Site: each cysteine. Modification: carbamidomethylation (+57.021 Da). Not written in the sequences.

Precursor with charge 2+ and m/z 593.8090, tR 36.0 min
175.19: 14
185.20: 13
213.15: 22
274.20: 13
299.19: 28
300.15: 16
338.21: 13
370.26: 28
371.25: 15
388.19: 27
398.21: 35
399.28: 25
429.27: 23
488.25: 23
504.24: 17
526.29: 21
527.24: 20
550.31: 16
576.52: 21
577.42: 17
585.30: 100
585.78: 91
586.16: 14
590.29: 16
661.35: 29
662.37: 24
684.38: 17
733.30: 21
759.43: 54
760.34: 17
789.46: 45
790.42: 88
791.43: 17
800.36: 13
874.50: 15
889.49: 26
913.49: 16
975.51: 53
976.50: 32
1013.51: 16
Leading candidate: AGVAVGAASDNVR
Reliability: 0.99
PTMs: none | Theoretical neutral mass: 1185.6102 Da | Mass error: -5.7 ppm | Source protein: Amidohydrolase 3 domain-containing protein (AB1Y20_002493, A0AB34J948) | Precursor neutral mass: 1185.603 Da | Residues the ladder does not order: A1-A4, G6-A7
Identified fragments:
175.19,y1
274.20,y2
388.19,y3
590.29,y5
661.35,y6
789.46,y8
299.19,b4
398.21,b5
526.29,b7
684.38,b9
913.49,b11
370.26,a5 or y3-H2O
585.30,precursor-H2O²⁺
585.78,precursor-NH3²⁺

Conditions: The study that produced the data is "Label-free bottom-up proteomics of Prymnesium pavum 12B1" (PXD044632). Sample source (organism): Prymnesium parvum. Conditions of this sample: strain: 12B1; material: lyophilized cell pellet; extract: tryptic peptides (urea/SDS lysate). Proteolysis: trypsin. The instrument in this experiment was Orbitrap Fusion; ions were fragmented by CID. Fragment m/z values are accurate only to about 0.5.